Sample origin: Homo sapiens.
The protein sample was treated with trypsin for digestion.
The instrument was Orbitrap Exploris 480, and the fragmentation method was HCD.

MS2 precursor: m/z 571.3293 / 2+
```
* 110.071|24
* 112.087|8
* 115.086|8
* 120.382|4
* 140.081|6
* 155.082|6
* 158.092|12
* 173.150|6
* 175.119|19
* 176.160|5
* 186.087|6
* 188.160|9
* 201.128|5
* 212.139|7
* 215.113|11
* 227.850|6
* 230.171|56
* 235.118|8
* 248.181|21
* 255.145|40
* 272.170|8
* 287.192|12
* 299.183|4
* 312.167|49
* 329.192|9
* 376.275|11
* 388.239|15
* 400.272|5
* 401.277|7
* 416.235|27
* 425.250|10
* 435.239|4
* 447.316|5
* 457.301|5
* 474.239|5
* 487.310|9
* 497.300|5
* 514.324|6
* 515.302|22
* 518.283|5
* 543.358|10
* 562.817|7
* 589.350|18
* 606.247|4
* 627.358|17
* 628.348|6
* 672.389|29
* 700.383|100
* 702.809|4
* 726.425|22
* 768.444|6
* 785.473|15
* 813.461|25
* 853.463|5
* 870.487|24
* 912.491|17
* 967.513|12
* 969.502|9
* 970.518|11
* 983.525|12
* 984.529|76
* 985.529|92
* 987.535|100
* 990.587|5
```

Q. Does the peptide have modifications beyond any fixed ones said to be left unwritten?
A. Yes. The peptide carries the following: a TMT 6/10/11-plex tag on the N-terminus.

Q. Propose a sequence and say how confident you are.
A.
- [+229.1629]-GEVGQIGPR (confidence 99%)

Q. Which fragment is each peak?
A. y1 +R = 175.119 | y2 +P = 272.170 | y3 +G = 329.192 | y6 +GQI = 627.358 | y7 +V = 726.425 | b1 +[+229.1629]-G = 287.192 | b2 +E = 416.235 | b3 +V = 515.302 | b5 +GQ = 700.383 | b6 +I = 813.461 | b7 +G = 870.487 | y1-NH3 = 158.092 | y2-NH3 = 255.145 | y3-NH3 = 312.167 | y4-NH3 = 425.250 | b3-H2O = 497.300 | b7-NH3 = 853.463 | a2 = 388.239 | a3 = 487.310 | a5 = 672.389 | a6 = 785.473 | prec-NH3++ = 562.817 | imm(R-NH3) = 112.087 | intact tag = 230.171

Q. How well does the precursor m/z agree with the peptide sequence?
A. Taking 571.3300 as the calculated m/z, the error equals -1.2 ppm.

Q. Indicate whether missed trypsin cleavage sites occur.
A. Count: 0.

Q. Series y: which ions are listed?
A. y1, y2, y3, y6 and y7.